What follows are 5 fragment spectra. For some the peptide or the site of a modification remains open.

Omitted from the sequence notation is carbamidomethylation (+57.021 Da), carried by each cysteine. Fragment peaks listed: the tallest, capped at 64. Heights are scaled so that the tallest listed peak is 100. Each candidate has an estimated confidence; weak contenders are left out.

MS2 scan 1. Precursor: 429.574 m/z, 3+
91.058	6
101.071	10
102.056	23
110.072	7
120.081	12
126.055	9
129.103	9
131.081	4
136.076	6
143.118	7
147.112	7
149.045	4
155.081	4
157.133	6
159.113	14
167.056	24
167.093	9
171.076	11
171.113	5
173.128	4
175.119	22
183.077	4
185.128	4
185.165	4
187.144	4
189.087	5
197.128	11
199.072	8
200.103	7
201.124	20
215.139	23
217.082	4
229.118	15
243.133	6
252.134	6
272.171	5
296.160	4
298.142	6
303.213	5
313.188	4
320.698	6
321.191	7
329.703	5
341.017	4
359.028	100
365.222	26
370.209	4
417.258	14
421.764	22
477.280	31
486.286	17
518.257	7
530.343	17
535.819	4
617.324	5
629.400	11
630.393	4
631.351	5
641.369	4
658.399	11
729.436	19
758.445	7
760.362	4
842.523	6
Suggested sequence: ESVELAQINKR
Certainty: confident
Theoretical neutral mass: 1285.6990 Da; Share of listed intensity explained: 39%; Cleavages seen: 9 of 10; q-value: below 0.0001; Protein's organism: Myxococcus xanthus
Fragment matches: 101.071 imm. Q, 102.056 a1, 175.119 y1, 189.087 a2, 199.072 b2-H2O, 217.082 b2, 298.142 b3-H2O, 303.213 y2, 313.188 int. LAQ, 321.191 y5-NH3 2+, 329.703 y5 2+, 365.222 y6 2+, 417.258 y3, 421.764 y7 2+, 477.280 y8-H2O 2+, 486.286 y8 2+, 530.343 y4, 535.819 y9 2+, 641.369 y5-NH3, 658.399 y5, 729.436 y6, 842.523 y7

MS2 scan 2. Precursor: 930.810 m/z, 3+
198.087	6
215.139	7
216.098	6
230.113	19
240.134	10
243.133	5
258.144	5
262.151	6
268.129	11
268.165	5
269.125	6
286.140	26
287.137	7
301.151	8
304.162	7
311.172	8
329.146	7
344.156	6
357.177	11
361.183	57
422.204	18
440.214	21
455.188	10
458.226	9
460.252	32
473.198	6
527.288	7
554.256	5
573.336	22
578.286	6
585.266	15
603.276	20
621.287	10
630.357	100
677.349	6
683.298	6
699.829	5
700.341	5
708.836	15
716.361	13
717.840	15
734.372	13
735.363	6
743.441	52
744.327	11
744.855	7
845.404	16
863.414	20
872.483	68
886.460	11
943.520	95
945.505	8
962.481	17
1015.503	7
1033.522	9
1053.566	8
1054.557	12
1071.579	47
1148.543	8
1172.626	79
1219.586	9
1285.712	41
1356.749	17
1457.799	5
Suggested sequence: EGVATYLEVADANTALTQAEIGLVGER
Certainty: confident
Theoretical neutral mass: 2789.4083 Da; Share of listed intensity explained: 83%; Cleavages seen: 23 of 26; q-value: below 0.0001; Protein's organism: Myxococcus xanthus
Fragment matches: 198.087 int. NT-H2O, 215.139 int. LT, 216.098 int. NT, 230.113 int. TQ, 243.133 int. LE, 258.144 a3, 268.129 b3-H2O, 286.140 b3, 287.137 y2-NH3, 301.151 int. TQA, 304.162 y2, 329.146 int. QAE, 344.156 y3-NH3, 357.177 b4, 361.183 y3, 440.214 b5-H2O, 458.226 b5, 460.252 y4, 527.288 y10-H2O 2+, 573.336 y5, 603.276 b6-H2O, 621.287 b6, 630.357 y6, 716.361 b7-H2O, 734.372 b7, 743.441 y7, 845.404 b8-H2O, 863.414 b8, 872.483 y8, 943.520 y9, 962.481 b9, 1015.503 b10-H2O, 1033.522 b10, 1053.566 y10-H2O, 1054.557 y10-NH3, 1071.579 y10, 1148.543 b11, 1172.626 y11, 1219.586 b12, 1285.712 y12, 1356.749 y13, 1457.799 y14

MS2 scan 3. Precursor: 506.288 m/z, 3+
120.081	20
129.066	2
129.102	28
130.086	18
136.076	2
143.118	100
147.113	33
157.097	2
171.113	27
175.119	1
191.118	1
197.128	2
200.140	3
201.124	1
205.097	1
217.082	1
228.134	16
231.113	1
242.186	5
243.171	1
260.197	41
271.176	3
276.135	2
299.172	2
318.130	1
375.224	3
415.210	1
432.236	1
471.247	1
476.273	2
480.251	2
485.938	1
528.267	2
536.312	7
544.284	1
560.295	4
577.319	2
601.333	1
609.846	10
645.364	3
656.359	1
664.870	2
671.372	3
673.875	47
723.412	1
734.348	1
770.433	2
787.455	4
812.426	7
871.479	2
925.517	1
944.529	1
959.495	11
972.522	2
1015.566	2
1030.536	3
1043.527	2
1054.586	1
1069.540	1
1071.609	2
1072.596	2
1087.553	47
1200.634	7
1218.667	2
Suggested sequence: AVGAFGARPLTTDLK
Certainty: confident
Theoretical neutral mass: 1515.8409 Da; Share of listed intensity explained: 79%; Cleavages seen: 11 of 14; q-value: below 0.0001; Protein's organism: Myxococcus xanthus
Fragment matches: 120.081 imm. F, 129.066 int. GA, 129.102 y1-H2O, 130.086 y1-NH3, 143.118 a2, 147.113 y1, 157.097 int. VG, 171.113 b2, 200.140 a3, 205.097 int. FG, 217.082 int. TD, 228.134 b3, 242.186 y2-H2O, 243.171 y2-NH3, 260.197 y2, 271.176 a4, 276.135 int. GAF, 299.172 b4, 318.130 int. TTD, 375.224 y3, 432.236 int. FGAR, 476.273 y4, 528.267 int. PLTTD, 536.312 y10 2+, 560.295 y5-NH3, 577.319 y5, 601.333 y11-NH3 2+, 609.846 y11 2+, 645.364 y12 2+, 664.870 y13-H2O 2+, 673.875 y13 2+, 723.412 y14 2+, 770.433 y7-NH3, 787.455 y7, 1054.586 y10-NH3, 1071.609 y10

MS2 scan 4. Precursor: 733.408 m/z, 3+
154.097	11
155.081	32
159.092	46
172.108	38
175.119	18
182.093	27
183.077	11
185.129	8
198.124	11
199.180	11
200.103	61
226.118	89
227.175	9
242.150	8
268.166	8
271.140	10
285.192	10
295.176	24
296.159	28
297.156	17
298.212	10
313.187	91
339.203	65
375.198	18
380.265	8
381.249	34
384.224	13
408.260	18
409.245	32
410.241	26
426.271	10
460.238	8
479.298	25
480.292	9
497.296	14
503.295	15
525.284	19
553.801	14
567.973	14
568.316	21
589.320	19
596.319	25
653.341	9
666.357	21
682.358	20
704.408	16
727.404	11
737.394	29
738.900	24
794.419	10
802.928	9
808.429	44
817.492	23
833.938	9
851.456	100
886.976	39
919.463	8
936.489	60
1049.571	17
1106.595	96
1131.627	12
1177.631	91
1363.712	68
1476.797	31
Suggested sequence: QALIAPQLWAGIQAAYKAER
Certainty: possible
Other contenders: QAIIAPQLWAGIQAAYKAER (possible)
Fragment matches for the leading candidate: 159.092 imm. W, 172.108 a2, 175.119 y1, 182.093 b2-H2O, 183.077 b2-NH3, 185.129 int. AL, 198.124 int. PQ-CO, 199.180 int. LI-CO, 200.103 b2, 226.118 int. PQ, 227.175 int. LI, 242.150 int. QL, 271.140 int. QAA, 285.192 a3, 295.176 b3-H2O, 296.159 b3-NH3, 297.156 int. APQ, 298.212 int. ALI, 313.187 b3, 339.203 int. PQL, 375.198 y3, 384.224 int. IQAA, 408.260 b4-H2O, 409.245 b4-NH3, 410.241 int. IAPQ, 426.271 b4, 460.238 y8-NH3 2+, 479.298 b5-H2O, 503.295 y4, 525.284 int. PQLW, 553.801 y10 2+, 589.320 y11 2+, 596.319 int. PQLWA, 653.341 int. PQLWAG, 666.357 y5, 682.358 y12 2+, 704.408 b7-H2O, 727.404 prec-H2O 3+, 737.394 y6, 738.900 y13 2+, 794.419 y14-NH3 2+, 802.928 y14 2+, 808.429 y7, 817.492 b8-H2O, 851.456 y15 2+, 886.976 y16 2+, 919.463 y8-NH3, 936.489 y8, 1049.571 y9, 1106.595 y10, 1131.627 b11-H2O, 1177.631 y11, 1363.712 y12, 1476.797 y13

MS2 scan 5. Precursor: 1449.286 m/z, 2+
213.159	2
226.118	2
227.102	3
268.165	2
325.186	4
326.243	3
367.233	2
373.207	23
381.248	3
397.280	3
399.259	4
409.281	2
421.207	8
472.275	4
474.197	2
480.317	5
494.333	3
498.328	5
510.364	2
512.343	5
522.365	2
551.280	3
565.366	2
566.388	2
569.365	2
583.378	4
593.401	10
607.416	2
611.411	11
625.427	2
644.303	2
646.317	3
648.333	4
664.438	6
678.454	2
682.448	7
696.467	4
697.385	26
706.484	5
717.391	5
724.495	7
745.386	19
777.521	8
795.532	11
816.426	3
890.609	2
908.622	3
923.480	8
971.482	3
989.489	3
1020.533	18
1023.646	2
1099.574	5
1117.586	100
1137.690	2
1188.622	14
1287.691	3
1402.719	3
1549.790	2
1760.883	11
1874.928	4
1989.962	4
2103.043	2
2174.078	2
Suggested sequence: LVLATLLALDNPNFDVAPPPEPQVPEK
Certainty: confident
Theoretical neutral mass: 2896.5586 Da; Share of listed intensity explained: 81%; Cleavages seen: 20 of 26; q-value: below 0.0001; Protein's organism: Myxococcus xanthus
Fragment matches: 213.159 b2, 226.118 int. PQ, 227.102 int. PE, 268.165 int. VAP, 325.186 int. PQV, 326.243 b3, 373.207 y3, 397.280 b4, 399.259 int. LATL, 421.207 int. PPPE, 472.275 y4, 474.197 int. PNFD, 480.317 b5-H2O, 498.328 b5, 551.280 int. PEPQV, 593.401 b6-H2O, 611.411 b6, 644.303 int. PNFDVA, 646.317 int. PPPEPQ, 648.333 int. PPEPQV, 697.385 y6, 706.484 b7-H2O, 724.495 b7, 777.521 b8-H2O, 795.532 b8, 890.609 b9-H2O, 908.622 b9, 923.480 y8, 1020.533 y9, 1023.646 b10, 1099.574 y10-H2O, 1117.586 y10, 1137.690 b11, 1188.622 y11, 1287.691 y12, 1402.719 y13, 1549.790 y14, 1760.883 y16, 1874.928 y17, 1989.962 y18, 2103.043 y19, 2174.078 y20

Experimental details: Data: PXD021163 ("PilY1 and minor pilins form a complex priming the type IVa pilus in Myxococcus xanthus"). This sample is of Myxococcus xanthus DK 1622 origin. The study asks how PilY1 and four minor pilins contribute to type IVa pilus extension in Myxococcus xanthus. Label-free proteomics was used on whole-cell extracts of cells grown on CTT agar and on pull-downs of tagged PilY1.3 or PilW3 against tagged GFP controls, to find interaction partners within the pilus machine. Proteins were subjected to digestion with trypsin. MS used: Q Exactive.